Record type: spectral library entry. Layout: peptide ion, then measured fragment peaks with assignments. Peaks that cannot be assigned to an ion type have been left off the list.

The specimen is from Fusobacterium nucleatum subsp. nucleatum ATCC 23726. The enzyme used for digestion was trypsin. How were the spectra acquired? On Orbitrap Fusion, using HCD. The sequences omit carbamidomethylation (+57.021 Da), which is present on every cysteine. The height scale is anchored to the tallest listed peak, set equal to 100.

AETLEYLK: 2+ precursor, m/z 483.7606
102.0548,34 "imm. E"; 129.1023,24 "y1-18"; 130.0862,17 "y1-17"; 136.0759,14 "imm. Y"; 147.1129,38 "y1"; 173.0923,100 "a2"; 187.1446,29 "int. TL-28"; 197.1288,5 "int. TL-18"; 201.0873,48 "b2"; 215.1398,26 "int. TL"
242.1870,5 "y2-18"; 243.1347,14 "int. LE"; 249.1609,7 "int. YL-28"; 260.1981,28 "y2"; 265.1195,7 "int. EY-28"; 277.1558,3 "int. YL"; 284.1255,6 "b3-18"; 293.1143,14 "int. EY"; 302.1369,7 "b3"; 326.1721,8 "int. ETL-18"
344.1830,38 "int. ETL"; 406.1981,14 "int. LEY"; 423.2617,30 "y3"; 507.2462,12 "int. TLEY"; 534.2939,12 "y4-18"; 552.3040,30 "y4"; 665.3812,16 "y5"; 766.4363,36 "y6"; 877.4660,5 "y7-18"
Match confidence: 0.99

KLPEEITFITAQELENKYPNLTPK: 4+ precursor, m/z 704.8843
244.1663,100 "y2"; 469.2298,43 "int. LPEE"; 597.3234,31 "b5"; 669.3947,70 "y6"; 710.3961,41 "b6"; 787.4093,23 "y13^2"; 793.4434,44 "b7-18"; 811.4543,47 "b7"; 822.9344,22 "y14^2"; 823.4419,38 "y14^2 M+1"
873.4603,64 "y15^2"; 958.5272,79 "b8"; 994.5247,49 "y17-18^2"; 1065.5615,37 "b18-18^2"; 1074.5862,20 "y9"; 1203.6421,21 "y10"; 1316.7020,21 "y11"
Match confidence: 0.99